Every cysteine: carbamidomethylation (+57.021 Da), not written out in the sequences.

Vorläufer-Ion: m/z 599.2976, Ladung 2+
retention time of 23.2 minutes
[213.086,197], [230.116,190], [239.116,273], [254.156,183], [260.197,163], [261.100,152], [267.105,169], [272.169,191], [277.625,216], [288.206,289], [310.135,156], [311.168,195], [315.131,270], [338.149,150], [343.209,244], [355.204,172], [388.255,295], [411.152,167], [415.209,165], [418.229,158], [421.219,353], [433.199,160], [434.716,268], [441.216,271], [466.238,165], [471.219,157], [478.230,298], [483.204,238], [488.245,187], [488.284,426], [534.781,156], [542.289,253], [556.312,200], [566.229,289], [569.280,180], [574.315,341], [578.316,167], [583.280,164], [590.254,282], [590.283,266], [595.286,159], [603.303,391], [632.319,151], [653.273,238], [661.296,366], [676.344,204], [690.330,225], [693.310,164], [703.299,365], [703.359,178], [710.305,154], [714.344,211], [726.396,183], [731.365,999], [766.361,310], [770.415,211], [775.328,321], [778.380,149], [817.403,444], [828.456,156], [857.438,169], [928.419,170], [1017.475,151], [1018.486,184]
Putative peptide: ELSHQDAELR, probability 99%
Elemental formula: C49H80N16O19 | Monoisotopic mass: 1196.5786 Da | Precursor error: +1.7 ppm | Intensity explained: 27% | Cleavages seen: 7 of 9 | Order not shown by the fragments: A7-E8, L9-R10
Annotated peaks: 288.206 [y2], 315.131 [internal QDA], 434.716 [y7^2], 466.238 [internal LSHQ], 478.230 [y8^2], 488.284 [y4], 534.781 [y9^2], 590.283 [p-H2O^2], 595.286 [b5], 603.303 [y5], 710.305 [b6], 714.344 [y6-NH3], 731.365 [y6]

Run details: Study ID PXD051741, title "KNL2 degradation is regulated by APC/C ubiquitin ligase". Biological source: Arabidopsis thaliana. Experimental condition: extract: IgG bead affinity purification, in-gel tryptic digest. Protease for the digest: trypsin. Instrument of acquisition: maXis.